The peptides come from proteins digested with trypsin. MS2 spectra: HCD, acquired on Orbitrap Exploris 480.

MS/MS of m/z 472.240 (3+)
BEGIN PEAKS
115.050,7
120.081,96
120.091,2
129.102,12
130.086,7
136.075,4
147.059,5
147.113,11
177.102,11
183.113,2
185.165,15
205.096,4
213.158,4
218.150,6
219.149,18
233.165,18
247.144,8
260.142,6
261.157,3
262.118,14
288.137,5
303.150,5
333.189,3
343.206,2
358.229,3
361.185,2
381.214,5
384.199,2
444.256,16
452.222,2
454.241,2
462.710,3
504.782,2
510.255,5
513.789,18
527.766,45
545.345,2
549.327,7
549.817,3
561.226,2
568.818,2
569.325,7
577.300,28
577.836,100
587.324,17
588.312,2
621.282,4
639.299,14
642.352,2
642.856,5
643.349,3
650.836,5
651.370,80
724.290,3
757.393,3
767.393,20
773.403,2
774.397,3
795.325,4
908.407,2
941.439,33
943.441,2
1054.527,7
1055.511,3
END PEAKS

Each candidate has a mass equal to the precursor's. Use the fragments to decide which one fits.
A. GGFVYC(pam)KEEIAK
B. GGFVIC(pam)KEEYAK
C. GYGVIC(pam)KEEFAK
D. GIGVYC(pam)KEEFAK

Best fit: B
Counting the matched b and y ions gives 9 for A, 15 for B, 3 for C and 3 for D.

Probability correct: 0.90
Ion assignments: [(115.050, "b2"), (120.081, "immonium F"), (129.102, "y1-18"), (130.086, "y1-17"), (136.075, "immonium Y"), (147.113, "y1"), (177.102, "int(GF-28)"), (185.165, "int(VI-28)"), (205.096, "int(GF)"), (213.158, "int(VI)"), (218.150, "y2"), (219.149, "int(FV-28)"), (247.144, "int(FV)"), (260.142, "int(IC(pam)-28)"), (262.118, "b3"), (288.137, "int(IC(pam))"), (303.150, "int(C(pam)K)"), (361.185, "b4"), (381.214, "y3"), (384.199, "y6^2"), (462.710, "y7-17^2"), (510.255, "y4"), (527.766, "y8^2"), (577.300, "y9^2"), (621.282, "y5-18"), (639.299, "y5"), (650.836, "y10^2"), (767.393, "y6"), (941.439, "y7"), (1054.527, "y8")]